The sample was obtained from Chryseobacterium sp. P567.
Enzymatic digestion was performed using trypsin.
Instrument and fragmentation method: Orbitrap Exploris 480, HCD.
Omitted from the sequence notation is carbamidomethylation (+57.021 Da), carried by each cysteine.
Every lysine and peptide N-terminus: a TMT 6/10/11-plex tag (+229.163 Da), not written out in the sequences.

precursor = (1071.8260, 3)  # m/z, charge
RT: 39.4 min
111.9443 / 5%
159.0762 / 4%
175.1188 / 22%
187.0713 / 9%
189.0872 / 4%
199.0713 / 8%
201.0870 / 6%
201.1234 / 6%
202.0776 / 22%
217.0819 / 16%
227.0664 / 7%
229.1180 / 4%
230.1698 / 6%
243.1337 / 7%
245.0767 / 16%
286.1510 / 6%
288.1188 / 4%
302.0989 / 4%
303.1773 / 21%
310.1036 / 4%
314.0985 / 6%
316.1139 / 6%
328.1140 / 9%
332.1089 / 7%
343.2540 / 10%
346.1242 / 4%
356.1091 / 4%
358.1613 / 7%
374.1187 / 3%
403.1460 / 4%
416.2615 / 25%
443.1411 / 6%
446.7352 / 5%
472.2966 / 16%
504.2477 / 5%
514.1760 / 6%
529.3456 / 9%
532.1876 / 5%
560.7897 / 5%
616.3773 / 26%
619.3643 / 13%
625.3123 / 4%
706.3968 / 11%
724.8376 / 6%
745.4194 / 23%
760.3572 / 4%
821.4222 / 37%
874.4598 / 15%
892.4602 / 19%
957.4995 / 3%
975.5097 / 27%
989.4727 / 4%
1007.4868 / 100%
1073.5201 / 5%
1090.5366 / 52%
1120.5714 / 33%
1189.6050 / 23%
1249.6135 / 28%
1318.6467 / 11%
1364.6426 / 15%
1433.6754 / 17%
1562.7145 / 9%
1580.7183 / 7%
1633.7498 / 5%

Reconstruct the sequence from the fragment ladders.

Neutral precursor mass: 3212.456 Da, from m/z 1071.8260 at charge 3+.

The y-ion series, read from the C-terminus, with a start of 19.018 (water plus a proton):
y1 175.1188: +156.1010 = R
y2 303.1773: +128.0585 = Q
y3 416.2615: +113.0842 = L/I
y4 529.3456: +113.0841 = L/I
y5 616.3773: +87.0317 = S
y6 745.4194: +129.0421 = E
y7 874.4598: +129.0404 = E
y8 975.5097: +101.0499 = T
y9 1090.5366: +115.0269 = D
y10 1189.6050: +99.0684 = V
y11 1318.6467: +129.0417 = E
y12 1433.6754: +115.0287 = D
y13 1562.7145: +129.0391 = E
y14 1633.7498: +71.0353 = A
The last y ion falls 1579.71 short of MH+, which corresponds to an unresolved gap

b series from the N-terminal end, starting value H+ (1.007):
b1 343.2540: +342.2467 = L/I with the terminal +229.16
b2 472.2966: +129.0426 = E
b3 619.3643: +147.0677 = F
b4 706.3968: +87.0325 = S
b5 821.4222: +115.0254 = D
b6 892.4602: +71.0380 = A
b7 1007.4868: +115.0266 = D
b8 1120.5714: +113.0846 = L/I
b9 1249.6135: +129.0421 = E
b10 1364.6426: +115.0291 = D
b12 1580.7183: +216.0757 = tentatively D + T, or E + S, order unknown

Putting the steps together: LEFSDADLED{216.0757}AEDEVDTEESLLQR. This is not a full sequence. Each L may be isoleucine.

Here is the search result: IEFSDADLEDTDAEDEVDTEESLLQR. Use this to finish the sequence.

TD accounts for the 216.0757 gap (calc. 216.075).
The whole peptide comes to 3212.457 Da, against 3212.456 measured.

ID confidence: 0.99
Annotated peaks:
175.1188 y1 +R
303.1773 y2 +Q
416.2615 y3 +L
529.3456 y4 +L
616.3773 y5 +S
745.4194 y6 +E
874.4598 y7 +E
975.5097 y8 +T
1090.5366 y9 +D
1189.6050 y10 +V
1318.6467 y11 +E
1433.6754 y12 +D
1562.7145 y13 +E
1633.7498 y14 +A
343.2540 b1 +I
472.2966 b2 +E
619.3643 b3 +F
706.3968 b4 +S
821.4222 b5 +D
892.4602 b6 +A
1007.4868 b7 +D
1120.5714 b8 +L
1249.6135 b9 +E
1364.6426 b10 +D
1580.7183 b12 +TD
286.1510 y2-NH3
957.4995 y8-H2O
989.4727 b7-H2O
159.0762 int. DA-CO
187.0713 int. DA
189.0872 int. DT-CO
199.0713 int. DT-H2O
201.0870 int. AE
201.1234 int. SL
217.0819 int. DT
227.0664 int. ED-H2O
229.1180 int. DL
243.1337 int. LE
245.0767 int. ED
288.1188 int. TDA
302.0989 int. DAD
314.0985 int. DTD-H2O
316.1139 int. DAE
328.1140 int. EDT-H2O
332.1089 int. DTD
346.1242 int. EDT
356.1091 int. EDE-H2O
358.1613 int. DLE
374.1187 int. EDE
403.1460 int. DTDA
230.1698 intact tag